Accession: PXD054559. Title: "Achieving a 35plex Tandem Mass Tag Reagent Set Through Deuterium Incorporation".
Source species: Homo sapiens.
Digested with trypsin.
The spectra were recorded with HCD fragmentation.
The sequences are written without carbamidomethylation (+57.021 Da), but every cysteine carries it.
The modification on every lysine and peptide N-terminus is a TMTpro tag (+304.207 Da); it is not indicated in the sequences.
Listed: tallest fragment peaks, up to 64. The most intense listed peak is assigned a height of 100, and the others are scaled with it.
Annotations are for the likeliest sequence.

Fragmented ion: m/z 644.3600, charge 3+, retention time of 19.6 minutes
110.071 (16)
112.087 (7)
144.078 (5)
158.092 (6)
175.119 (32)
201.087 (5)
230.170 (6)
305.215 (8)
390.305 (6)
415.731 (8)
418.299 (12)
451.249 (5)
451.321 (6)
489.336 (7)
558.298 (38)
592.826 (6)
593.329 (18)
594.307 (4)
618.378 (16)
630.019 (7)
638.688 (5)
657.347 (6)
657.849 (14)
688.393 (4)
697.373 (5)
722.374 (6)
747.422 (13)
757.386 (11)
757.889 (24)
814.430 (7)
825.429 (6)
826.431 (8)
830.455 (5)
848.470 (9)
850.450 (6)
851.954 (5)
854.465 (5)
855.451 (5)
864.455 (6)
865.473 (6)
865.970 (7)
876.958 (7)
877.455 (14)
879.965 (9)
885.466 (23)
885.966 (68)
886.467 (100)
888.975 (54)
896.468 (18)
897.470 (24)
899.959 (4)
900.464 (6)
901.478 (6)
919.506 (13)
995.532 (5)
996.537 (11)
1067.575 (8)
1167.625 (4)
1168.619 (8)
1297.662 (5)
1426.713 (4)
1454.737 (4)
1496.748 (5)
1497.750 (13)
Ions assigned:
- 175.119: y1 +R
- 558.298: y6
- 592.826: y12^2+
- 657.347: y13^2+ +E
- 757.386: y15^2+ +AE
- 418.299: b1 +I
- 489.336: b2 +A
- 618.378: b3 +E
- 747.422: b4 +E
- 848.470: b5 +T
- 919.506: b6 +A
- 158.092: y1-NH3
- 697.373: y7-NH3
- 825.429: y8-NH3
- 896.468: y9-NH3
- 995.532: y10-NH3
- 1167.625: y12-NH3
- 1496.748: y15-NH3
- 830.455: b5-H2O
- 390.305: a1
- 638.688: prec-NH3^3+
- 112.087: imm(R-NH3)
- 305.215: whole tag
Top hit: IAEETAVAQRPGGATR [secure, 99%]
PTMs: only the fixed ones; Calculated monoisotopic mass: 1930.0557 Da; Precursor error: +1.3 ppm; Matched intensity: 31%; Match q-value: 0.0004; Taxon: Homo sapiens; Order not shown by the fragments: V7-R10, P11-T15